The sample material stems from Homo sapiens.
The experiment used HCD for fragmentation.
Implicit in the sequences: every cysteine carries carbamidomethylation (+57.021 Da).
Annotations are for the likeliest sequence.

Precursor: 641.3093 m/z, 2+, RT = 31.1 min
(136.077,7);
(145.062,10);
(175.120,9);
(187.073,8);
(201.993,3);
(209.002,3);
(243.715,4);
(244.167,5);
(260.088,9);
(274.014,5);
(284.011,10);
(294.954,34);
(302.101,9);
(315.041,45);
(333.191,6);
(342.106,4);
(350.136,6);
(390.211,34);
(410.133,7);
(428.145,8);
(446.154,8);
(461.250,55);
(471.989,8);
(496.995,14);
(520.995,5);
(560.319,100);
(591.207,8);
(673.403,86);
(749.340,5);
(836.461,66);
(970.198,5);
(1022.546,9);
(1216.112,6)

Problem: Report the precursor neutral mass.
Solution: From (m/z − 1.00728) × 2 we get 1280.604 Da.

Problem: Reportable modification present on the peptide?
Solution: No modification to report.

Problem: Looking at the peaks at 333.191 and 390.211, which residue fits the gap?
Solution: The peaks are 57.020 apart, matching glycine (G) with residue mass 57.021.

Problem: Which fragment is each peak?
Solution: y1 +R = 175.120, y3 +SA = 333.191, y4 +G = 390.211, y5 +A = 461.250, y6 +V = 560.319, y7 +I = 673.403, y8 +Y = 836.461, b2 +SG = 145.062, b3 +D = 260.088, b5 +GE = 446.154, b5-H2O = 428.145, b6-H2O = 591.207, GE internal = 187.073, DGE internal = 302.101, GEY internal = 350.136, imm(Y) = 136.077

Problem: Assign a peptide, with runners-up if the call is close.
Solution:
#1 SGDGEYIVAGSAR | 0.99

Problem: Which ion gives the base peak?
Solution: The peak at m/z 560.319 is the ion y6, which here means the last 6 residues (VAGSAR), charge 1+.

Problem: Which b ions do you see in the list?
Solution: b2, b3 and b5.

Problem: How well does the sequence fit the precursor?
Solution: The error is +3.4 ppm relative to the theoretical m/z of 641.3071.